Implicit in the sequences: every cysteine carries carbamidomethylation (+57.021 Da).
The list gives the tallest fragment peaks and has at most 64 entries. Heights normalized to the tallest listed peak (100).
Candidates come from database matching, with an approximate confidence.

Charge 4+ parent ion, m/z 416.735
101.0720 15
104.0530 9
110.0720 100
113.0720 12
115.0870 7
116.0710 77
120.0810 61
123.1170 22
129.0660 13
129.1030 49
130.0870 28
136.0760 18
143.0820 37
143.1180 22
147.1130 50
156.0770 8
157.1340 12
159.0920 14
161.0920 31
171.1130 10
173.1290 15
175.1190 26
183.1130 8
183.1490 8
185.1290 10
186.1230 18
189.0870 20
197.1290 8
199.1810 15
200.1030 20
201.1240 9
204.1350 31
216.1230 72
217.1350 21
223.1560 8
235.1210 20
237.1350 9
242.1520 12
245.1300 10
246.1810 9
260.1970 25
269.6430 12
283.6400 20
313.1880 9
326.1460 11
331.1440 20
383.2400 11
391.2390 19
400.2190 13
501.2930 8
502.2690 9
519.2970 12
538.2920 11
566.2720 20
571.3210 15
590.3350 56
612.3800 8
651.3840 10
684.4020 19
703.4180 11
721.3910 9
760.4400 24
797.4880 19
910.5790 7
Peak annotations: y1 at 147.1130, y2 at 246.1810, y3 at 383.2400, y5 at 571.3210, y6 at 684.4020, y7 at 797.4880, y8 at 910.5790, b2 at 189.0870, y1-H2O at 129.1030, y1-NH3 at 130.0870, a2 at 161.0920, int STH at 326.1460, int PFSPH at 566.2720, Imm-H at 110.0720, Imm-F at 120.0810
Peptide: STPFSPHIILSTHVK
P(correct): 0.99
Alternative assignments: none close
Modified residues: none
Formula: C77H122N20O21
Monoisotopic mass: 1662.9093 Da
Taxon: Neurospora crassa
Observed mass: 1662.911 Da
Residues whose order the peaks leave open: S1-T2, P3-H7, S11-T12

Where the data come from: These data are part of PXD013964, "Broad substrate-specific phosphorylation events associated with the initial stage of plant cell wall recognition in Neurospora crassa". Sampled organism(s): Neurospora crassa. Sample details: strain: FGSC 2489; genotype: wild type; medium: Vogel's salts, pre-grown on 2% sucrose; treatment: D-galacturonic acid + L-rhamnose; dose: 1 mM each; time: 2 minute. The enzyme used for digestion was trypsin. Analysis was carried out on Q Exactive.